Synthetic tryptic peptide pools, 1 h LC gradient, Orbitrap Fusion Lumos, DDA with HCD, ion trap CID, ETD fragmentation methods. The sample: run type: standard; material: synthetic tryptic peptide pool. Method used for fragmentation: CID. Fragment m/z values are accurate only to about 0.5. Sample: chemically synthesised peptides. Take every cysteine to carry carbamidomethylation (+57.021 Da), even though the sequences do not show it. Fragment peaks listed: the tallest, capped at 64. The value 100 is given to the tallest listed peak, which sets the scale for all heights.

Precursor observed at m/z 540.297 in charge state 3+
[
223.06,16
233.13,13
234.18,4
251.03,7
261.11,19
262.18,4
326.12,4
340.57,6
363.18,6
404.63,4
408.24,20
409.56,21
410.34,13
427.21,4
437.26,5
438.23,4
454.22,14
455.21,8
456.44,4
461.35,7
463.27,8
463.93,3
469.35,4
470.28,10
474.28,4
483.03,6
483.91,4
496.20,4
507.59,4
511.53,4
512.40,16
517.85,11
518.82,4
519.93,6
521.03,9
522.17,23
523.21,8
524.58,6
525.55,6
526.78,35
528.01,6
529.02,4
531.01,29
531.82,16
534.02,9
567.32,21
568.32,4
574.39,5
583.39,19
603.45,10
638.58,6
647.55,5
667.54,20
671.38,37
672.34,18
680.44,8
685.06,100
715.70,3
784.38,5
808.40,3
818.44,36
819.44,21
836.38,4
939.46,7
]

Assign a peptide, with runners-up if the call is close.
SYYLRGAGALLQHGL - 0.99

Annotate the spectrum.
223.06 a2+ | 233.13 b2-H2O+ | 251.03 b2+ | 326.12 y3+ | 454.22 y4+ | 470.28 b9++ | 517.85 b10-H2O++ | 526.78 b10++ | 567.32 y5+ | 568.32 y5+ isotope | 583.39 b11++ | 603.45 y12++ | 647.55 b12++ | 680.44 y6+ | 685.06 y13++ | 808.40 y8+ | 939.46 b9+

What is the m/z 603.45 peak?
m/z 603.45 is identified as y12++, representing the last 12 residues (LRGAGALLQHGL), charge 2+.

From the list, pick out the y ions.
y3, y4, y5, y6, y8, y12 and y13.

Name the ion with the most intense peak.
m/z 685.06, ion y13++, the last 13 residues (YLRGAGALLQHGL), charge 2+.

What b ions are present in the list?
b2, b9, b10, b11 and b12.